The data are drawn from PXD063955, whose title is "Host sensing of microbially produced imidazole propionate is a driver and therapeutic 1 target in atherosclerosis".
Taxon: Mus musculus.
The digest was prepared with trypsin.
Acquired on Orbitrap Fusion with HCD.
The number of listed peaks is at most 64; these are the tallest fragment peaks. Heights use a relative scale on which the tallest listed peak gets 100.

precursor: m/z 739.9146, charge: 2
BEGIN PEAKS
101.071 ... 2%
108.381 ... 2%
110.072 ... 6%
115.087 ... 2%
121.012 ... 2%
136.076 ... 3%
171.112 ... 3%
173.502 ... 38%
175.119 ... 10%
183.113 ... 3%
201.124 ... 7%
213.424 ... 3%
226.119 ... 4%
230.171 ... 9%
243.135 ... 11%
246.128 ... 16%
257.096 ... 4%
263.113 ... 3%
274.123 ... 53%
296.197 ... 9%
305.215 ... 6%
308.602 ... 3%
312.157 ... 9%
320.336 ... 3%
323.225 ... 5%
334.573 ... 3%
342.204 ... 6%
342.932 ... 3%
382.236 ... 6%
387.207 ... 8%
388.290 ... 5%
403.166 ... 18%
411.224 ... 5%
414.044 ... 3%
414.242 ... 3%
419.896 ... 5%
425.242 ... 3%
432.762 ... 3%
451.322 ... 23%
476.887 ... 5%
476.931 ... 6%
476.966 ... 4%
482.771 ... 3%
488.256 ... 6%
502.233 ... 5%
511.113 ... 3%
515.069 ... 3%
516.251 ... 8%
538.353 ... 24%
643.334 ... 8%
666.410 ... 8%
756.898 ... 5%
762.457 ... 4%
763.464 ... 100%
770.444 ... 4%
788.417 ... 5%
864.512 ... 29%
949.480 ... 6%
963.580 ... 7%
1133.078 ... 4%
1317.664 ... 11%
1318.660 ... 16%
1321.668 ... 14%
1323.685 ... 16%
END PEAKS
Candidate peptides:
1. LC[+57.0215]IEVTPQSK[+304.2071] | 0.99
Mods: carbamidomethylation on C2 and a TMTpro tag on K10
Chemical formula: C58[13C]7H112N14[15N]2O20S
Monoisotopic mass: 1477.8135 Da
Error: +0.8 ppm
Matched intensity: 56%
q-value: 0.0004
Observed mass: 1477.815 Da
Order not shown by the fragments: L1-C2
Peaks accounted for:
451.322  y1
538.353  y2
666.410  y3
763.464  y4
864.512  y5
432.762  y5++
963.580  y6
274.123  b2
387.207  b3
516.251  b4
246.128  a2
488.256  a4
183.113  internal VT-H2O
201.124  internal VT
226.119  internal PQ
243.135  internal IE
342.204  internal IEV
403.166  internal C[+57.0215]IE
502.233  internal C[+57.0215]IEV
101.071  imm. Q
305.215  tag ion